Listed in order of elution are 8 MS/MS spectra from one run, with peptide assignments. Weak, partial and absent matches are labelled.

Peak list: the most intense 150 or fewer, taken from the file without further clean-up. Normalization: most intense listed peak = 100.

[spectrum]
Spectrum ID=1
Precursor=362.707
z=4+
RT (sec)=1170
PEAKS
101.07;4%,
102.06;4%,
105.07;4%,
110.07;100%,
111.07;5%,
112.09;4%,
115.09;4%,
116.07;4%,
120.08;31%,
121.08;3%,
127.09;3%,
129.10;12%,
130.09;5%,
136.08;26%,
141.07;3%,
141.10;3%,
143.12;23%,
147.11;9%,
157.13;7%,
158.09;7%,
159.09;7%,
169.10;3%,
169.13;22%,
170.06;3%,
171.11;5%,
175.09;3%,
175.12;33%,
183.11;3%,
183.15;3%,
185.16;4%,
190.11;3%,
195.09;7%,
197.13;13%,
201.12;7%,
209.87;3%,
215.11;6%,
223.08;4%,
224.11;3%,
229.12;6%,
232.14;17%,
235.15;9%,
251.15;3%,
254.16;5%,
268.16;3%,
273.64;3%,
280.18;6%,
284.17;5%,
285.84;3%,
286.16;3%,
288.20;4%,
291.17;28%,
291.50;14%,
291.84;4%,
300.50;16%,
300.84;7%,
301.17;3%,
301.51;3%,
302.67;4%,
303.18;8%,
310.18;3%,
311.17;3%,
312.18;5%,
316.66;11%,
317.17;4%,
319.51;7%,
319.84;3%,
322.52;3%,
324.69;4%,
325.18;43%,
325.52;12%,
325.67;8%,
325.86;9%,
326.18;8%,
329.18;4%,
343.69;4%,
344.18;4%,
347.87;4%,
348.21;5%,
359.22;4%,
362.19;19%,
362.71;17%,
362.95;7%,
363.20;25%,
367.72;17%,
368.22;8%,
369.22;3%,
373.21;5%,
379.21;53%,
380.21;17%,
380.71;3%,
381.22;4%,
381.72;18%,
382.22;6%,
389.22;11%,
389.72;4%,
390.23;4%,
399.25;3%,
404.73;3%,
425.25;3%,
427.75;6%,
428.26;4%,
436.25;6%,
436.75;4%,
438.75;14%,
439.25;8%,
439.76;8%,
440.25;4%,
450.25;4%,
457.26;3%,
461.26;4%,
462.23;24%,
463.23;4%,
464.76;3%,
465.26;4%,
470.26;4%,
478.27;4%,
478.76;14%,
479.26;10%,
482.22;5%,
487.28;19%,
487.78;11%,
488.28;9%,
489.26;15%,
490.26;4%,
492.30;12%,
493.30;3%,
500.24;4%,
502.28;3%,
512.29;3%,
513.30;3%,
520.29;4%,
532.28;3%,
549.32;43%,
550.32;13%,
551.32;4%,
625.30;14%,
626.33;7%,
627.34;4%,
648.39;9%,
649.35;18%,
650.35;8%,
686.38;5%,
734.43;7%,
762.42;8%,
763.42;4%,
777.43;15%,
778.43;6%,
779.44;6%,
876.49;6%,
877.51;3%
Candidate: HK(me)TGPNLHGLFGR (85%)
Precursor neutral mass: 1446.799 Da
Ions assigned: 110.07 is imm H; 111.07 is imm H isotope; 112.09 is imm R-NH3; 120.08 is imm F; 121.08 is imm F isotope; 143.12 is int GL-CO; 158.09 is y1-NH3; 171.11 is int GL; 175.12 is y1; 190.11 is y3++; 195.09 is int HG; 215.11 is y2-NH3; 232.14 is y2; 251.15 is int LH; 280.18 is b2; 300.50 is b8+++; 300.84 is b8+++ isotope; 301.17 is b8+++ 2nd isotope; 301.51 is b8+++ 3rd isotope; 316.66 is b6-NH3++; 317.17 is b6-NH3++ isotope; 319.51 is b9+++; 319.84 is b9+++ isotope; 343.69 is y6++; 362.71 is prec++++; 362.95 is prec++++ isotope; 373.21 is b7-NH3++; 379.21 is y3; 380.21 is y3 isotope; 381.72 is b7++; 382.22 is b7++ isotope; 450.25 is b8++; 457.26 is y8++; 478.76 is b9++; 479.26 is b9++ isotope; 492.30 is y4; 493.30 is y4 isotope; 549.32 is y5; 550.32 is y5 isotope; 551.32 is y5 2nd isotope; 649.35 is b6; 650.35 is b6 isotope; 686.38 is y6; 734.43 is a7; 762.42 is b7; 763.42 is b7 isotope

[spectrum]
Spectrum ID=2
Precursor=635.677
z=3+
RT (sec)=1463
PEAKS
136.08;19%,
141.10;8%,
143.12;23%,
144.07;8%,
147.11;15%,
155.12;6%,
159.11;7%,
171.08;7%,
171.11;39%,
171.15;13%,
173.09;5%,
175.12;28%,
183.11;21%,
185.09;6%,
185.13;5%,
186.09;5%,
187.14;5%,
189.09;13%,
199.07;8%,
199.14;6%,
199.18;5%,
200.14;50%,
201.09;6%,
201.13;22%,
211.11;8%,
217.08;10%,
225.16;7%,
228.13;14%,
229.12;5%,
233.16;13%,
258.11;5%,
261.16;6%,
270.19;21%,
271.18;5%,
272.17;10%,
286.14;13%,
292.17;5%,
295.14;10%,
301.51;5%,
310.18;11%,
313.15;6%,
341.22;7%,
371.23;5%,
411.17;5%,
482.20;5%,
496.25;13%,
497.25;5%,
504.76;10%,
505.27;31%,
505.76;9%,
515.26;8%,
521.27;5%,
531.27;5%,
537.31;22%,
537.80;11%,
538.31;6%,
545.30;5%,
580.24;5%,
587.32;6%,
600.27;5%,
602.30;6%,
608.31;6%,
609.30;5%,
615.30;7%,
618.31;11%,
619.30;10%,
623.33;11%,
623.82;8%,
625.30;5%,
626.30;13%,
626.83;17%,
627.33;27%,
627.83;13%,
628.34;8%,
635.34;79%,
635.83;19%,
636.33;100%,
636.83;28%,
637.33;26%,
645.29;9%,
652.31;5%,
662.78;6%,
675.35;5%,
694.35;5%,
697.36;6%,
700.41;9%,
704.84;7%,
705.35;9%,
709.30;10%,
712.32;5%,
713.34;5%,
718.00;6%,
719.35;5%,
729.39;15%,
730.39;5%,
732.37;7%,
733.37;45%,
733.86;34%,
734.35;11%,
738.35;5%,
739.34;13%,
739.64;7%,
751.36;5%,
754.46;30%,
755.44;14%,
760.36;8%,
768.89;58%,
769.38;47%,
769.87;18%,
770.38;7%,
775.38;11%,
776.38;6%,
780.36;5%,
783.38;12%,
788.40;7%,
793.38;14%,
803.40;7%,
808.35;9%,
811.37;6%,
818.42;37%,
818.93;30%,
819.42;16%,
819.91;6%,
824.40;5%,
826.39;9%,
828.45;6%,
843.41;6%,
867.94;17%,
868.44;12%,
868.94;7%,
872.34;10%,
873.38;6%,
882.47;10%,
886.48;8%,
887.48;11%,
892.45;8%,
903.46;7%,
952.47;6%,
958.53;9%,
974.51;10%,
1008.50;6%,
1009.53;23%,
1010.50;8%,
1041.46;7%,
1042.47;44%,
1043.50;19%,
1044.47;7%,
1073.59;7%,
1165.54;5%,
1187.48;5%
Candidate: VAVVAGYGDVGK(me)GC(cam)AQALR (70%)
Precursor neutral mass: 1904.009 Da
Ions assigned: 136.08 is imm Y; 143.12 is a2; 171.11 is b2; 175.12 is y1; 228.13 is int VAG; 270.19 is b3; 341.22 is int AVVA; 537.31 is y10++; 623.33 is y12++; 704.84 is y13++; 705.35 is y13++ isotope; 733.37 is y14++; 760.36 is y15-NH3++; 768.89 is y15++; 775.38 is y7; 776.38 is y7 isotope; 818.42 is y16++; 818.93 is y16++ isotope; 819.42 is y16++ 2nd isotope; 867.94 is y17++; 868.44 is y17++ isotope; 868.94 is y17++ 2nd isotope; 903.46 is y18++; 974.51 is y9; 1073.59 is y10

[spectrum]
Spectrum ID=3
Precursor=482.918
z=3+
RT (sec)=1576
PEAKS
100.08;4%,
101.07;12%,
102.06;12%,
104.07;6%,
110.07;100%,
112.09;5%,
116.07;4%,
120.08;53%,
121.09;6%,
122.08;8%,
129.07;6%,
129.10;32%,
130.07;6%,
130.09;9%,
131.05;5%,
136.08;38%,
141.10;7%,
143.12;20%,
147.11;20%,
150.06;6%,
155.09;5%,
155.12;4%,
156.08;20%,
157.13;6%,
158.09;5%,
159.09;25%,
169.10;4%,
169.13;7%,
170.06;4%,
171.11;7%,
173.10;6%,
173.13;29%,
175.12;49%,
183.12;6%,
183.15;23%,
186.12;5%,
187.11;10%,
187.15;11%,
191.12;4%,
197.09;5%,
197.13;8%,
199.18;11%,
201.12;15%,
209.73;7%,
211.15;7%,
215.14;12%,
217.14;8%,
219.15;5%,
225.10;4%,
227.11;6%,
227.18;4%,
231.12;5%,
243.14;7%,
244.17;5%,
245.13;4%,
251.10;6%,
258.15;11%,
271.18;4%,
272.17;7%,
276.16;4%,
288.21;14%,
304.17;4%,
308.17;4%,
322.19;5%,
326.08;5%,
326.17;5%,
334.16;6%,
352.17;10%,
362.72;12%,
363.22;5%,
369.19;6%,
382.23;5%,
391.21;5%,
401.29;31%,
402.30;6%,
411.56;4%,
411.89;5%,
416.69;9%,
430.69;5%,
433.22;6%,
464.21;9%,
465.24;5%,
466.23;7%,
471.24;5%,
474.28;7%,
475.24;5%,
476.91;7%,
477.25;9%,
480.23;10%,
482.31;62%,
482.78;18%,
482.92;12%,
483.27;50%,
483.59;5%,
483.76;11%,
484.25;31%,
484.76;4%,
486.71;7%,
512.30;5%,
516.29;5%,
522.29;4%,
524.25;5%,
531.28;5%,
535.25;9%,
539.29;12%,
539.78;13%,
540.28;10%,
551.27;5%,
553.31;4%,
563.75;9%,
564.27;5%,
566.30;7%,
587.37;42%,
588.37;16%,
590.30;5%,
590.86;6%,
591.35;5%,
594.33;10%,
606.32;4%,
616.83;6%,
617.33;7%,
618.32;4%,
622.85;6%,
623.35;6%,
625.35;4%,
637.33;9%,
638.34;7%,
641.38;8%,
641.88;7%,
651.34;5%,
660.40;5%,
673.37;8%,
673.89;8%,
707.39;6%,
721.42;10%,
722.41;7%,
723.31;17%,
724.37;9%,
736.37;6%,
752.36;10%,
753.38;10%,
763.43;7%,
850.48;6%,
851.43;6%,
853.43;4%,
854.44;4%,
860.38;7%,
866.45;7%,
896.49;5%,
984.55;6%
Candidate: (fo)-VSHQAGDHWLIR (85%)
Precursor neutral mass: 1445.732 Da
Ions assigned: 100.08 is a1; 101.07 is imm Q; 110.07 is imm H; 112.09 is imm R-NH3; 158.09 is y1-NH3; 159.09 is imm W; 175.12 is y1; 187.11 is a2; 197.09 is b2-H2O; 271.18 is y2-NH3; 288.21 is y2; 334.16 is b3-H2O; 352.17 is b3; 362.72 is y5++; 401.29 is y3; 402.30 is y3 isotope; 430.69 is b8++; 476.91 is prec-H2O+++; 480.23 is b4; 539.29 is y9-H2O++; 539.78 is y9-NH3++; 540.28 is y9-NH3++ isotope; 551.27 is b5; 587.37 is y4; 616.83 is y10++; 651.34 is y11-H2O++; 707.39 is y5-NH3; 723.31 is b7; 860.38 is b8; 896.49 is y7

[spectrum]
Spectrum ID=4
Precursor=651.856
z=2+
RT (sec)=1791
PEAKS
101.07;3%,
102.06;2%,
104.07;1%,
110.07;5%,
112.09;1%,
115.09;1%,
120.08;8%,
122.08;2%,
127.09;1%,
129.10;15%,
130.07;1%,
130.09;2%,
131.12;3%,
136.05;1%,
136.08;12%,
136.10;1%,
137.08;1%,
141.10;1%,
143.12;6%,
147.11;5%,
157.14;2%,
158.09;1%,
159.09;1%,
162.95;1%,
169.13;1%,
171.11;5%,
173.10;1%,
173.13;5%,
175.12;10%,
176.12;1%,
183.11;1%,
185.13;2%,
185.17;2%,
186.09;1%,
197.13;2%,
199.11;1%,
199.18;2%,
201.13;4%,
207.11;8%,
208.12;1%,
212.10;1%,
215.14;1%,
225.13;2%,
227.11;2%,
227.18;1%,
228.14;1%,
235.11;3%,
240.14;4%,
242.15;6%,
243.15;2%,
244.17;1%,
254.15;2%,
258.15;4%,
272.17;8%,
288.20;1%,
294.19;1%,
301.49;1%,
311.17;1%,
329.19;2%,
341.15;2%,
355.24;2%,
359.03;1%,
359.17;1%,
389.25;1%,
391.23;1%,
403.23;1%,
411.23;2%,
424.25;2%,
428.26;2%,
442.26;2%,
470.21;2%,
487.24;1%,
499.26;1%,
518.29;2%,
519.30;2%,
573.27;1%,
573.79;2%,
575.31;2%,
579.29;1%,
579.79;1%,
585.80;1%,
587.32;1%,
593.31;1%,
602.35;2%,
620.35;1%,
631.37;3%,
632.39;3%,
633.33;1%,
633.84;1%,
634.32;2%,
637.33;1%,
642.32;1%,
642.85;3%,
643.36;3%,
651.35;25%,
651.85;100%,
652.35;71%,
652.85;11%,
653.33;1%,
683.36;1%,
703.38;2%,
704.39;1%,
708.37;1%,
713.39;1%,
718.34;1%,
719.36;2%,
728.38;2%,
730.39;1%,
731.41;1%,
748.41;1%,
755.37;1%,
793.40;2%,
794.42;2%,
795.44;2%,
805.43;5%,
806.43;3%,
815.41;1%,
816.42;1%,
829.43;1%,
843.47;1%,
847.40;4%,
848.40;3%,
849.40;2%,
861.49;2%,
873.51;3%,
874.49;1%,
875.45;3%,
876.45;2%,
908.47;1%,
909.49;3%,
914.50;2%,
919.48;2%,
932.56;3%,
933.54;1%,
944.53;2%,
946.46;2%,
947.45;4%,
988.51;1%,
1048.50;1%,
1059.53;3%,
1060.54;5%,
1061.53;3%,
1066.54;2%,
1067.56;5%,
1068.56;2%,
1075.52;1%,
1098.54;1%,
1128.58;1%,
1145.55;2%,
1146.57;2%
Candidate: (fo)-SSRAGLQFPVGR (30%) / S(fo)SRAGLQFPVGR (10%) / SS(fo)RAGLQFPVGR (10%)
Precursor neutral mass: 1301.697 Da
Ions assigned for the leading candidate: 101.07 is imm Q; 112.09 is imm R-NH3; 120.08 is imm F; 158.09 is y1-NH3; 175.12 is y1; 176.12 is y1 isotope; 359.17 is b3; 411.23 is y4-NH3; 428.26 is y4; 470.21 is b5-NH3; 487.24 is b5; 642.85 is prec-H2O++; 643.36 is prec-H2O++ isotope; 651.85 is prec++; 652.35 is prec++ isotope; 652.85 is prec++ 2nd isotope; 703.38 is y6; 728.38 is b7; 873.51 is y8; 875.45 is b8; 876.45 is b8 isotope; 944.53 is y9; 1128.58 is b11

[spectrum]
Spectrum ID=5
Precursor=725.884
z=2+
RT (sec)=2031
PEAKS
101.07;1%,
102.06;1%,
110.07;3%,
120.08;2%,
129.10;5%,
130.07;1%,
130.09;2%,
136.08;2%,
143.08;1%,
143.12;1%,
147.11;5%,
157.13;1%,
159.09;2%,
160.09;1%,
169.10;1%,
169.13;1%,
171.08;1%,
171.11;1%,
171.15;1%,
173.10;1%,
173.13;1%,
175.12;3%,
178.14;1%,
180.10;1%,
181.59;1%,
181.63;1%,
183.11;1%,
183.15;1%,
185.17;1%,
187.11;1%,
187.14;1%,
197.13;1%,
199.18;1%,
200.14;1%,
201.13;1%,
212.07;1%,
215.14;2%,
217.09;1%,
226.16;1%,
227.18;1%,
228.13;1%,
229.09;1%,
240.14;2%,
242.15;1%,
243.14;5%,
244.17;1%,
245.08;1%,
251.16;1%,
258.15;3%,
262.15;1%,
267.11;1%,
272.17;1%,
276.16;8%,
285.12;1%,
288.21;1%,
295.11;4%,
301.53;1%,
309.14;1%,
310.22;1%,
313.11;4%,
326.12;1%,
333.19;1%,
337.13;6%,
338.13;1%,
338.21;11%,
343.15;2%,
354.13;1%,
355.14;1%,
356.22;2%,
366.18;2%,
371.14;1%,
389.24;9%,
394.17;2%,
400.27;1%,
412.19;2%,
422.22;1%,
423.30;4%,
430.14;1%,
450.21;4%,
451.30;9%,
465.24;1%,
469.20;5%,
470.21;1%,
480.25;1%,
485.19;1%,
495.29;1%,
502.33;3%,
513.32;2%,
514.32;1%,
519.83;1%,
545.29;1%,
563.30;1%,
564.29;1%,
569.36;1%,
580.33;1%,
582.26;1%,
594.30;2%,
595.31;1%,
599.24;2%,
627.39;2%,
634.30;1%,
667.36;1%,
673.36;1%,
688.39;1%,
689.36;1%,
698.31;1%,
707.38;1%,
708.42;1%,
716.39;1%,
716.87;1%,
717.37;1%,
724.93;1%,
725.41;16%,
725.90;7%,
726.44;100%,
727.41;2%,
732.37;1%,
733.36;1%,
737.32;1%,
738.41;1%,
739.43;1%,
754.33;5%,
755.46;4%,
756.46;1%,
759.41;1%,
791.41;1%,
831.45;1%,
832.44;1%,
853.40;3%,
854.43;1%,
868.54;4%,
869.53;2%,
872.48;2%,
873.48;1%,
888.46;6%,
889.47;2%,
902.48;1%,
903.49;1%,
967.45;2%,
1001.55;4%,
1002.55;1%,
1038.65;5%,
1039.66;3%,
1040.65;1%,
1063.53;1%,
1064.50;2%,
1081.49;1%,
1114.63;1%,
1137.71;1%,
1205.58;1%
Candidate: (fo)-GGGHILPYDQPLR (30%)
Precursor neutral mass: 1449.753 Da
Ions assigned: 101.07 is imm Q; 110.07 is imm H; 136.08 is imm Y; 175.12 is y1; 288.21 is y2; 337.13 is b4; 422.22 is a5; 450.21 is b5; 513.32 is y4; 563.30 is b6; 716.87 is prec-H2O++; 717.37 is prec-NH3++; 791.41 is y6; 888.46 is y7; 1001.55 is y8; 1002.55 is y8 isotope; 1114.63 is y9

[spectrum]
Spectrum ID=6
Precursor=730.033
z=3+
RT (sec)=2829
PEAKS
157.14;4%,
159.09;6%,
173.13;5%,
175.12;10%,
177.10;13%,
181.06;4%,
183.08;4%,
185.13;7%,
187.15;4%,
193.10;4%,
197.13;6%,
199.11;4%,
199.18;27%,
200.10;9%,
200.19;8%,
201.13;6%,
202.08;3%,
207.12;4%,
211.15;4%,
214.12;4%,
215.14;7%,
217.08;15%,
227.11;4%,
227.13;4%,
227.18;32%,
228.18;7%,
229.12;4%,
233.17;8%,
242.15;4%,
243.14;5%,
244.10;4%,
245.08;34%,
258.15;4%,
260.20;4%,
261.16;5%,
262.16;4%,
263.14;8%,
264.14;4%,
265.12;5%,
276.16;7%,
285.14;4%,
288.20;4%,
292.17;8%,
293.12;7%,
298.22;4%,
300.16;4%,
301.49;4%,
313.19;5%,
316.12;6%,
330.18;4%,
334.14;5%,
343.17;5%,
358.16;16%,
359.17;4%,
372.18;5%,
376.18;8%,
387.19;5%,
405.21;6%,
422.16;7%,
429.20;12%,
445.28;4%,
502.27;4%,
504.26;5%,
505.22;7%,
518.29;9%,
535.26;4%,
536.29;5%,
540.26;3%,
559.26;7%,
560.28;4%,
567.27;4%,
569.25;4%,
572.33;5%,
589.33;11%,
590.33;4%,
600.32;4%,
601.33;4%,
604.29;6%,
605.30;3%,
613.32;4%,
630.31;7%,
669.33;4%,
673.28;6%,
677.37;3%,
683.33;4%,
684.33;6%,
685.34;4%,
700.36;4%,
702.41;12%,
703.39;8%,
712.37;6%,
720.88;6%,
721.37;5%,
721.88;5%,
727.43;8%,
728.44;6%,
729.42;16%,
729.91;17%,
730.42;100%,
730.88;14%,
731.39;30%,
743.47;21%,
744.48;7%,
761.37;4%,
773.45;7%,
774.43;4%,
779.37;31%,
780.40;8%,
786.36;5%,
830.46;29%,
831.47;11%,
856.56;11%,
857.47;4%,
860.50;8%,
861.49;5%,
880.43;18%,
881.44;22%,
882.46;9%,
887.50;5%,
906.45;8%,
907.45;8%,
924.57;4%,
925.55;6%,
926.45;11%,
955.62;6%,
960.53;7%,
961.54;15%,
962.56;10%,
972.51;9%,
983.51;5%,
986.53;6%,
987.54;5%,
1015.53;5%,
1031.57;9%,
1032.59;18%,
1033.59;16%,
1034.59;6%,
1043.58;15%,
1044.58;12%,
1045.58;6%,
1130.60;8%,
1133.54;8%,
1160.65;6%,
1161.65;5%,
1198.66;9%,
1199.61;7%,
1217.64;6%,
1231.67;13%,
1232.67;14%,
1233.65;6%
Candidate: DELADEIANSSGK(fo)GALALEEK (90%)
Precursor neutral mass: 2187.077 Da
Ions assigned: 217.08 is a2; 242.15 is int GAL; 245.08 is b2; 258.15 is y2-H2O; 276.16 is y2; 298.22 is int LAL; 313.19 is int GALA; 316.12 is int ADE; 358.16 is b3; 359.17 is b3 isotope; 387.19 is y3-H2O; 405.21 is y3; 429.20 is b4; 518.29 is y4; 589.33 is y5; 590.33 is y5 isotope; 600.32 is y12-H2O++; 673.28 is b6; 702.41 is y6; 773.45 is y7; 786.36 is b7; 830.46 is y8; 831.47 is y8 isotope; 880.43 is y17++; 972.51 is y19++; 1043.58 is y10; 1044.58 is y10 isotope; 1045.58 is y10 2nd isotope; 1130.60 is y11; 1199.61 is y12-H2O; 1217.64 is y12

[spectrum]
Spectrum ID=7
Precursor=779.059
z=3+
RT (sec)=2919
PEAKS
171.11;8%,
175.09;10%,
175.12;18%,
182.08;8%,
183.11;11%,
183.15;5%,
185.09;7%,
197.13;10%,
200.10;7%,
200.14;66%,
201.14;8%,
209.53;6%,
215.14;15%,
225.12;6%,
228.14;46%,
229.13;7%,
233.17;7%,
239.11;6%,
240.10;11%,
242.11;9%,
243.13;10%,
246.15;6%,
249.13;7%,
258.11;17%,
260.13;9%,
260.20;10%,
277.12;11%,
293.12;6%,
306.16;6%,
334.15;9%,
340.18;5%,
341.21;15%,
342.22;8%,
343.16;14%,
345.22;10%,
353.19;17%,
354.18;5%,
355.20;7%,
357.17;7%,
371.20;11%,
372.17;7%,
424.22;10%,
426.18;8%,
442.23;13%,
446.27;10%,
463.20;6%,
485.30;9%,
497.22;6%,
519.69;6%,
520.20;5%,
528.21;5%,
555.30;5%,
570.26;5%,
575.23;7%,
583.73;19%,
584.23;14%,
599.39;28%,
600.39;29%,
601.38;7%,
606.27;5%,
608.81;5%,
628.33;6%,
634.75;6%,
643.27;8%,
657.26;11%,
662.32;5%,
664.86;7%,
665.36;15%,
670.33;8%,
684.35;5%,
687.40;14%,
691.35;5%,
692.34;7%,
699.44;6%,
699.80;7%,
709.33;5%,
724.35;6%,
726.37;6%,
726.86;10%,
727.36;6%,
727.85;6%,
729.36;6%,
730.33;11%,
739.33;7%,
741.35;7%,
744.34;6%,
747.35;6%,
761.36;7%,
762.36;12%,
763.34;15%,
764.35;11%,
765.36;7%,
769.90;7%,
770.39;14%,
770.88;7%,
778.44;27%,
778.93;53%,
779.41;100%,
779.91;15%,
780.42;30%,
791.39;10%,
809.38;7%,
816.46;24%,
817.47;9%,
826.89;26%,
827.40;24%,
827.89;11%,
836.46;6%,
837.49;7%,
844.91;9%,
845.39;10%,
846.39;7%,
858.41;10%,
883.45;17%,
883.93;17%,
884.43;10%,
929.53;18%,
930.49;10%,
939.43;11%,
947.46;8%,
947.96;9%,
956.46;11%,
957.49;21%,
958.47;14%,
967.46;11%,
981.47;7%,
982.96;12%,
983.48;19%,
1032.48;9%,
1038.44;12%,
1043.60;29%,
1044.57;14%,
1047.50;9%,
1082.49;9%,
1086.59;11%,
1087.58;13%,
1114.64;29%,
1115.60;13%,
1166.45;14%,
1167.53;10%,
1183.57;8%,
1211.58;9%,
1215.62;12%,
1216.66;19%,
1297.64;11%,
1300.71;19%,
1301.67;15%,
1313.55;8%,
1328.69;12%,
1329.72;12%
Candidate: no confident match
Precursor neutral mass: 2334.155 Da

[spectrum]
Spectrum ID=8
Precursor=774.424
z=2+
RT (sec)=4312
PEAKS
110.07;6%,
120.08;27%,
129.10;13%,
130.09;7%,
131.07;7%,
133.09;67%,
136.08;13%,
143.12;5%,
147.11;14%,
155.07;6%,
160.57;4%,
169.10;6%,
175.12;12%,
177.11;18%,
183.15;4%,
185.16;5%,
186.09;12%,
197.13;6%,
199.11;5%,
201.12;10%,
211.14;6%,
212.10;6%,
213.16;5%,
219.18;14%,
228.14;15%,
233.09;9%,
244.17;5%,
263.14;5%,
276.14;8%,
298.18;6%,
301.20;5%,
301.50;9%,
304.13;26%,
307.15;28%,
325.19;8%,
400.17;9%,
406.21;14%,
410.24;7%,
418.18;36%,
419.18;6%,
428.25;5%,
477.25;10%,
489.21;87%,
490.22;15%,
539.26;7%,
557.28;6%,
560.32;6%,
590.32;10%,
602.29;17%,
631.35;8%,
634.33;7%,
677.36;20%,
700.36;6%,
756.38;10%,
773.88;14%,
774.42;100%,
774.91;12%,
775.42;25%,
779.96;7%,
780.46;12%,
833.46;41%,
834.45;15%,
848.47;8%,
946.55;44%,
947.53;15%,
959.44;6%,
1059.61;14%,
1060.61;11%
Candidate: (fo)-FGANAILGVSLAVC(cam)K (90%)
Precursor neutral mass: 1546.833 Da
Ions assigned: 120.08 is imm F; 129.10 is y1-H2O; 130.09 is y1-NH3; 147.11 is y1; 186.09 is int AN; 201.12 is int SL; 233.09 is b2; 276.14 is a3; 304.13 is b3; 307.15 is y2; 400.17 is b4-H2O; 406.21 is y3; 418.18 is b4; 419.18 is b4 isotope; 477.25 is y4; 489.21 is b5; 590.32 is y5; 602.29 is b6; 677.36 is y6; 774.42 is prec++; 833.46 is y8; 946.55 is y9; 1059.61 is y10; 1060.61 is y10 isotope

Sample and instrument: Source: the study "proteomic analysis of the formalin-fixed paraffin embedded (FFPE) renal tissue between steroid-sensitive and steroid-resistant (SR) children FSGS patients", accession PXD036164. The analysed material came from Homo sapiens. Peptides were produced with trypsin as the protease. Tandem mass spectra were obtained on Q Exactive HF by means of HCD fragmentation.